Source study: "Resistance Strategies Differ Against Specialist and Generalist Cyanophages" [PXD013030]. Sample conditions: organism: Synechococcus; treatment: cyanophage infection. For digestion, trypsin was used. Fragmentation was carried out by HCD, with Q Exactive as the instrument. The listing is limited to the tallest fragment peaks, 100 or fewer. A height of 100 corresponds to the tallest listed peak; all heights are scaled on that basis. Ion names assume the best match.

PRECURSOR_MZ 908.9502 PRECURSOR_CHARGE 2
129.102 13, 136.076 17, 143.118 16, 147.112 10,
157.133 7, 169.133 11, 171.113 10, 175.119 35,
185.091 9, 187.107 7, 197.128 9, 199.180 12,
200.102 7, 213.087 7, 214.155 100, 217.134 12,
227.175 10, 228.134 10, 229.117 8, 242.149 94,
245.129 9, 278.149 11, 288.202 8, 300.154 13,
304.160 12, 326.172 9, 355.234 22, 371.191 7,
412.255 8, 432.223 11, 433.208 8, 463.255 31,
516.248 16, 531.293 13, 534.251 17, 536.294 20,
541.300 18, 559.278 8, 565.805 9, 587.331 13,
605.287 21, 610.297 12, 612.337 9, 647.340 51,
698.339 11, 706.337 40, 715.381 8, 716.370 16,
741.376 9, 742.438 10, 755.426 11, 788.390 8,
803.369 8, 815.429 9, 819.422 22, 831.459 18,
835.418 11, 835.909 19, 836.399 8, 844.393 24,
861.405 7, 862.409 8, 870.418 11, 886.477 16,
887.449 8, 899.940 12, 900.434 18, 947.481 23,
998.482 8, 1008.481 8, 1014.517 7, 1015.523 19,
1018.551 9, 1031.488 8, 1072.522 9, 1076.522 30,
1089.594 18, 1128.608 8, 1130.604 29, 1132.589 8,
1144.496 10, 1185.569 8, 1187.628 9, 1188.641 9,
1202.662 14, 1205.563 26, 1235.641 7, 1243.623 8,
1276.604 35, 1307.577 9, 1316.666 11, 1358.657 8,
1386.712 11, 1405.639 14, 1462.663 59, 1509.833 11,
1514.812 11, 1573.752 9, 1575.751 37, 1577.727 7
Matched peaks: 175.12 is y1 | 304.16 is y2 | 433.21 is y3 | 534.25 is y4 | 605.29 is y5 | 706.34 is y6 | 819.42 is y7 | 947.48 is y8 | 1076.52 is y9 | 1205.56 is y10 | 1276.60 is y11 | 1405.64 is y12 | 1462.66 is y13 | 1575.75 is y14 | 788.39 is y14^2 | 242.15 is b2 | 355.23 is b3 | 412.26 is b4 | 541.30 is b5 | 612.34 is b6 | 741.38 is b7 | 870.42 is b8 | 998.48 is b9 | 516.25 is y4-H2O | 835.91 is y15-H2O^2 | 836.40 is y15-NH3^2 | 214.16 is a2 | 899.94 is p-H2O^2 | 900.43 is p-NH3^2 | 143.12 is int LG-CO | 171.11 is int LG | 199.18 is int LL-CO | 227.18 is int LL | 300.15 is int LGE | 371.19 is int EQI
Potential peptides:
- (cam)-ALLGEAEEQITATEER - 0.70